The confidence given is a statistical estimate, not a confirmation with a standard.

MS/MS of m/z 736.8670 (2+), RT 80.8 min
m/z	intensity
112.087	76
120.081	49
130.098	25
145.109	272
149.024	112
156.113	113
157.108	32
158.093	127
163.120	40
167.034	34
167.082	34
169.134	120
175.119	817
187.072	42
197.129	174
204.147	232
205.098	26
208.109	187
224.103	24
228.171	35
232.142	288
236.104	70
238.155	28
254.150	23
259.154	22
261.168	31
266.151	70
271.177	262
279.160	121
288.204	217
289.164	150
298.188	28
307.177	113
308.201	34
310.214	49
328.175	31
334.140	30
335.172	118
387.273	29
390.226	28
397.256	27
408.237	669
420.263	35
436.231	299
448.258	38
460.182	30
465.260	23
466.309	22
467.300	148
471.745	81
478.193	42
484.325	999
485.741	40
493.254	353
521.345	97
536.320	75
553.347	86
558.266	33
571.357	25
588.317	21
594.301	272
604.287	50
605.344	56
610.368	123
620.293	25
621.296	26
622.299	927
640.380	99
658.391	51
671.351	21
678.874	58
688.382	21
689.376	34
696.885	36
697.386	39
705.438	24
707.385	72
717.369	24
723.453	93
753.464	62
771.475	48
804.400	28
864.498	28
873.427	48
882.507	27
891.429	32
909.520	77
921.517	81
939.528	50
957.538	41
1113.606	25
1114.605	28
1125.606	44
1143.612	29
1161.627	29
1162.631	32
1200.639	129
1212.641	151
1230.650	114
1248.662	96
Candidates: {"(itraq4)-SGFGEISS(ph)PVIR": "toss-up", "(itraq4)-SGFGEIS(ph)SPVIR": "long shot"}
Fragment assignments (top candidate): {"imm(R-17)": 112.087, "imm(F)": 120.081, "tag ion": 145.109, "y1-18": 157.108, "y1-17": 158.093, "int(PV-28)": 169.134, "y1": 175.119, "int(GE)": 187.072, "int(PV)": 197.129, "a1": 204.147, "int(GF)": 205.098, "b1": 232.142, "a2": 261.168, "y2-17": 271.177, "y2": 288.204, "b2": 289.164, "int(PVI)": 310.214, "int(FGE)": 334.140, "y3": 387.273, "a3": 408.237, "b3": 436.231, "a4": 465.260, "y4-18": 466.309, "y4-17": 467.300, "y4": 484.325, "b4": 493.254, "y5-98": 553.347, "a5": 594.301, "b5-18": 604.287, "y11^2+": 621.296, "b5": 622.299, "y6-98": 640.380, "b6-18": 717.369, "y7-98": 753.464, "b7-18": 804.400, "y8-98": 882.507, "b8-98": 891.429, "y9-98": 939.528, "y11-98": 1143.612, "b11-98": 1200.639}

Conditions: The sample was taken from Homo sapiens. Enzymatic digestion was performed using trypsin. Note that the instrument was LTQ Orbitrap Velos.